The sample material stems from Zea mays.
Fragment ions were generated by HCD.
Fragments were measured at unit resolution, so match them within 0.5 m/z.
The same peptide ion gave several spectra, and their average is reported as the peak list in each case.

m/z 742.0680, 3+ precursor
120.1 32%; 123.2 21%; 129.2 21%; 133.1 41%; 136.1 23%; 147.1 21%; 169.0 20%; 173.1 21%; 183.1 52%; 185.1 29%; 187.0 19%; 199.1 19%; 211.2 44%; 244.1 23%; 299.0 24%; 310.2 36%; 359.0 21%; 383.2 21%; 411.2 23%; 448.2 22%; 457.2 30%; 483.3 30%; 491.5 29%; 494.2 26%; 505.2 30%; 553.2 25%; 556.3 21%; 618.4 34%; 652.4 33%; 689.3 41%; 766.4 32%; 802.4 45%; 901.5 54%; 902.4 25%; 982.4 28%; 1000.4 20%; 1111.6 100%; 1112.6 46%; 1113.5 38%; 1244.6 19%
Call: LPDGGLVNM(ox)SLPIVLAIGDADK
Match confidence: 0.99
Not ruled out: none
Modified residues: oxidation on M9 | Chemical formula: C98H166N24O32S | Explained intensity: 60% | Backbone bonds with an ion: 15 of 21
Assignments: 147.1: y1; 448.2: y4; 505.2: y5; 618.4: y6; 689.3: y7; 802.4: y8; 901.5: y9; 1111.6: y11; 556.3: y11++; 211.2: b2; 383.2: b4; 553.2: b6; 652.4: b7; 766.4: b8; 457.2: b9++; 1000.4: b10; 244.1: y2-H2O; 982.4: b10-H2O; 183.1: a2; 902.4: y9 isotope; 1112.6: y11 isotope